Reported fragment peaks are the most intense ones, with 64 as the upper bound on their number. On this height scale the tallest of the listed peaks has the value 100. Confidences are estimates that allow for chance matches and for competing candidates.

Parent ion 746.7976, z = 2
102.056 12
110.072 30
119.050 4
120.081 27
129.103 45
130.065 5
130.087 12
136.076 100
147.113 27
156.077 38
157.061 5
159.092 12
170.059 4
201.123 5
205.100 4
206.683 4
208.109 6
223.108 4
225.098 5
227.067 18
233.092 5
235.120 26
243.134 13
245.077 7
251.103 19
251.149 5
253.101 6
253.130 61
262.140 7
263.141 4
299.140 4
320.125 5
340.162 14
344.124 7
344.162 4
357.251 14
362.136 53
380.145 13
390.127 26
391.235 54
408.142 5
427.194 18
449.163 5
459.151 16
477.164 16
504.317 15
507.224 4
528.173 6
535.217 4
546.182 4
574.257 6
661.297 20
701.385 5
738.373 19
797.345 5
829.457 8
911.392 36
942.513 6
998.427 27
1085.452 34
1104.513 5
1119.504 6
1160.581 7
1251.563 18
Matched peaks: y1 +H at 156.077, y2 +P at 253.130, y3 +S at 340.162, y4 +S at 427.194, y5 +F at 574.257, y6 +S at 661.297, y8 +YS at 911.392, y9 +S at 998.427, y10 +S at 1085.452, b2 +EN(deam) at 245.077, b3 +Y at 408.142, y2-H2O at 235.120, b2-H2O at 227.067, b3-H2O at 390.127, b4-H2O at 477.164, a1 at 102.056, a3 at 380.145, internal-YS-CO at 223.108, internal-YS-H2O at 233.092, internal-YS at 251.103, imm. H at 110.072, imm. F at 120.081, imm. Y at 136.076
Match: EN(deam)YSSYSSFSSPH
Probability correct: 99%
Competing matches: none found
Mods: deamidation on N2
Chemical formula: C65H85N15O26
Theoretical neutral mass: 1491.5790 Da
Share of listed intensity explained: 56%
Protein: DBIRD complex subunit ZNF326 (ZNF326, Q5BKZ1)
Location: 152-164
Organism: Homo sapiens
Measured neutral mass: 1491.581 Da

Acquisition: This one is from Homo sapiens. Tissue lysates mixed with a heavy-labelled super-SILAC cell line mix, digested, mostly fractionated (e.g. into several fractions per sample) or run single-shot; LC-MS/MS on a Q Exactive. Recorded for this sample: material: cell line. Fragmentation = HCD.